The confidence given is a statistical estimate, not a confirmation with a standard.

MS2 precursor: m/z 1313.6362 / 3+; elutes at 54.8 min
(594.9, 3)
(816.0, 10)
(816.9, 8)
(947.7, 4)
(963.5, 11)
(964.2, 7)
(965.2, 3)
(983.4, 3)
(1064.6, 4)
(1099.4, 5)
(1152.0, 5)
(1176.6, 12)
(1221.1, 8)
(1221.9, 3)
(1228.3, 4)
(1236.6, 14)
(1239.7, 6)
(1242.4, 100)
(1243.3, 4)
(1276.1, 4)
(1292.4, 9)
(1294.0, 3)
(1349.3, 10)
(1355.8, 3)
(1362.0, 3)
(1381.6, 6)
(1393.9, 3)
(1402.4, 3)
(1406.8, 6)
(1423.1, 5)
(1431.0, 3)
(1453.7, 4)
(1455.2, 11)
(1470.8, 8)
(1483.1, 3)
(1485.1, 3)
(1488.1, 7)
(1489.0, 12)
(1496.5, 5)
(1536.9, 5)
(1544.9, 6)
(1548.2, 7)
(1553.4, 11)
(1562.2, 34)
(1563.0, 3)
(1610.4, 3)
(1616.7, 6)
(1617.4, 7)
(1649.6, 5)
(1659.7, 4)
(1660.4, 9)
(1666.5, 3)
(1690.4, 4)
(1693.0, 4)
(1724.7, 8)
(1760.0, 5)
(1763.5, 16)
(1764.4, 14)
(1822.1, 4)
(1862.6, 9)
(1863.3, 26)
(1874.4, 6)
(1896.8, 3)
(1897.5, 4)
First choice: TLPTPMMNIIN[Deamidated]GGSHADNSIDFQEFMIM[Oxidation]PVGAPTFK, tentative; else TLPTPMMNIINGGSHADNSIDFQEFMIM[Oxidation]PVGAPTFK via the M+1 peak, speculative; else TLPTPMMNIINGGSHADN[Deamidated]SIDFQEFMIM[Oxidation]PVGAPTFK, speculative; else TLPTPMMNIINGGSHADNSIDFQ[Deamidated]EFMIM[Oxidation]PVGAPTFK, speculative
Neutral mass: 3937.887 Da
Labelled peaks, assuming the first: 963.5: y9, 1152.0: y20^2, 1176.6: y32^3, 1242.4: y34^3, 1470.8: y27^2, 1489.0: b27^2, 1553.4: b28-H2O^2, 1562.2: b28^2, 1660.4: b30^2, 1724.7: b32^2, 1763.5: y32^2 or b33-H2O^2, 1863.3: y34^2, 1896.8: b35^2

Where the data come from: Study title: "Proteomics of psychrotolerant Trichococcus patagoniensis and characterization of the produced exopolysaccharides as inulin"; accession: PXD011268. Source species: Trichococcus patagoniensis. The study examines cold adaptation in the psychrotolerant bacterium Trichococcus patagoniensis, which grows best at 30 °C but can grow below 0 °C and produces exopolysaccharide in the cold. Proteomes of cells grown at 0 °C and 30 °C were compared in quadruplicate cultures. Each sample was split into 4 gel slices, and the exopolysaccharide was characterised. The sample: strain: DSM 18806T; material: cells; treatment: growth at 30 °C; extract: French press lysate, in-gel tryptic digest; fraction: gel slice b. Digestion enzyme: trypsin. The instrument in this experiment was LTQ Orbitrap; ions were fragmented by CID. Fragment tolerance: 0.5 m/z.